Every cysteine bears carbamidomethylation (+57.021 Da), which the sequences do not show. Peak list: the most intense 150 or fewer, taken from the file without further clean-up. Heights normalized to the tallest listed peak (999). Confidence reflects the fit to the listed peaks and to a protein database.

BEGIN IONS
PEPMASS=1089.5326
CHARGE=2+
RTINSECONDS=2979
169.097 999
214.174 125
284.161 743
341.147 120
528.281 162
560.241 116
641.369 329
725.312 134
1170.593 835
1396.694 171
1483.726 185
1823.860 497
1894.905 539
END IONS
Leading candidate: LREELPTTTEPESPQDAPAP - fairly confident
Modified residues: none
Matched intensity: 92%
Bonds covered: 7 of 19
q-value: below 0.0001
Measured neutral mass: 2177.051 Da
Peak annotations: y2-H2O at 169.10, b10 at 1170.59, y3 at 284.16, b17 at 1894.91, b16 at 1823.86, b5 at 641.37, b13 at 1483.73, b12 at 1396.69, b4 at 528.28, internal-PQD at 341.15

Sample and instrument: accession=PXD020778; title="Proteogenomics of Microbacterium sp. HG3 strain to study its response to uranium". The sample comes from Microbacterium sp. Conditions of this sample: strain: HG3. For digestion, trypsin was used. The mass spectrometer was Q Exactive HF.